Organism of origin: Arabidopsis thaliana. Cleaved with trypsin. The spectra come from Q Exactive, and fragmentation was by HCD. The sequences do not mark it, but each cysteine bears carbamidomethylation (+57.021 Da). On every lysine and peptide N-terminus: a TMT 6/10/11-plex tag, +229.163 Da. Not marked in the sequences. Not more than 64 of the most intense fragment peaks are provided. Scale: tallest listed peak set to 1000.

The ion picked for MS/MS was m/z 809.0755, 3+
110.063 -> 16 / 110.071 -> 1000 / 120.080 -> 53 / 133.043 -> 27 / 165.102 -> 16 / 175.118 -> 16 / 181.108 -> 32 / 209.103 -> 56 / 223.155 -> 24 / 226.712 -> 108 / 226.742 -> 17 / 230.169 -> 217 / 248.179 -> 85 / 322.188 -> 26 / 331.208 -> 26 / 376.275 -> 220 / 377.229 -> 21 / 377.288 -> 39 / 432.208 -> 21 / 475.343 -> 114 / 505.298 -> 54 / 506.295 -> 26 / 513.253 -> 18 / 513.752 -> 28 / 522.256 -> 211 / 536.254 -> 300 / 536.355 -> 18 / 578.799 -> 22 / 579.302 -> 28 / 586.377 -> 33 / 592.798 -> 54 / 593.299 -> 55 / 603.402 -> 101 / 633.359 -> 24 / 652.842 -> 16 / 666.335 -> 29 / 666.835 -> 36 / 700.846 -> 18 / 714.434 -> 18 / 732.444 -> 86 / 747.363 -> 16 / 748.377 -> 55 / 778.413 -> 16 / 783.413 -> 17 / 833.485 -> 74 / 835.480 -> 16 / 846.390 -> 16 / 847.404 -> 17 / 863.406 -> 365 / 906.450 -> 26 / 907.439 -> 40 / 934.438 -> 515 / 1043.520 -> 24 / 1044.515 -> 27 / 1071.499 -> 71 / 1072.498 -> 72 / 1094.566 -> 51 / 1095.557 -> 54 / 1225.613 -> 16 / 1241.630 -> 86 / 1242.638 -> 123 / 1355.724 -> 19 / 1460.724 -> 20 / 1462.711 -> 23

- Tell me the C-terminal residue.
  Lysine (K)

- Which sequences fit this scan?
  FQQDDAHIFCTTEQVK - very high

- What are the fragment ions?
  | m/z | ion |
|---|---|
| 110.071 | H immonium |
| 120.080 | F immonium |
| 133.043 | C(cam) immonium |
| 181.108 | AH-CO internal |
| 209.103 | AH internal |
| 230.169 | whole tag |
| 322.188 | AHI internal |
| 376.275 | y1 |
| 377.229 | b1 |
| 475.343 | y2 |
| 505.298 | b2 |
| 506.295 | b2 M+1 |
| 536.254 | b7^2 |
| 586.377 | y3-NH3 |
| 592.798 | b8^2 |
| 593.299 | b8^2 M+1 |
| 603.402 | y3 |
| 633.359 | b3 |
| 666.335 | b9^2 |
| 666.835 | b9^2 M+1 |
| 714.434 | y4-H2O |
| 732.444 | y4 |
| 748.377 | b4 |
| 833.485 | y5 |
| 846.390 | b5-NH3 |
| 847.404 | b12^2 |
| 863.406 | b5 |
| 906.450 | a6 |
| 934.438 | b6 |
| 1043.520 | a7 |
| 1044.515 | a7 M+1 |
| 1071.499 | b7 |
| 1072.498 | b7 M+1 |
| 1094.566 | y7 |
| 1095.557 | y7 M+1 |
| 1241.630 | y8 |
| 1242.638 | y8 M+1 |

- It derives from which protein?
  Threonine--tRNA ligase, mitochondrial 1 (THRRS, O04630), residues 452 to 467; number of other genes with the same peptide: 3.

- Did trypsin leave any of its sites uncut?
  Count: 0.

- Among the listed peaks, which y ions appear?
  y1, y2, y3, y4, y5, y7 and y8.